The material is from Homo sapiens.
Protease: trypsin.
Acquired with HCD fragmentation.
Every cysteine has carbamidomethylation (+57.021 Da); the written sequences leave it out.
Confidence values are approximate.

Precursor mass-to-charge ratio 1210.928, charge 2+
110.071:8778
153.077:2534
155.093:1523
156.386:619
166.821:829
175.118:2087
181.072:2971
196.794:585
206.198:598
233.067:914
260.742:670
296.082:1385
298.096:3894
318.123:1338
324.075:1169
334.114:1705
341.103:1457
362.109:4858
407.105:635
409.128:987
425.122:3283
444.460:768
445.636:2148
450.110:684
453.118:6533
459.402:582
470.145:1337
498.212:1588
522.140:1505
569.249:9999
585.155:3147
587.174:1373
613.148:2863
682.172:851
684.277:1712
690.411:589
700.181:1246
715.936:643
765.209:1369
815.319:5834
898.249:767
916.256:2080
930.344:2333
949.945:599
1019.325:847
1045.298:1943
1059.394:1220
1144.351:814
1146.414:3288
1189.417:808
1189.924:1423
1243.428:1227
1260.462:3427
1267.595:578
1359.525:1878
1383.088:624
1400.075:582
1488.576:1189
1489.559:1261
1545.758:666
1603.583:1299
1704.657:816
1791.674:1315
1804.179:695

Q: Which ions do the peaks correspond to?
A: 110.071 Imm-H; 153.077 a1; 175.118 y1; 181.072 b1; 318.123 y2-NH3; 341.103 b2; 450.110 internal CEC; 470.145 b3; 498.212 y3; 569.249 y4; 684.277 y5; 815.319 y6; 930.344 y7; 1059.394 y8; 1146.414 y9; 1243.428 y10-NH3; 1260.462 y10; 1359.525 y11; 1488.576 y12; 1603.583 y13; 1704.657 y14; 1791.674 y15

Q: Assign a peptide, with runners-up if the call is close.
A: [Carbamyl]-HCECSTDEVNSEDMDAYCR, 99%

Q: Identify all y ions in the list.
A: y1, y3, y4, y5, y6, y7, y8, y9, y10, y11, y12, y13, y14 and y15.

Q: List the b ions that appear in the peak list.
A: b1, b2 and b3.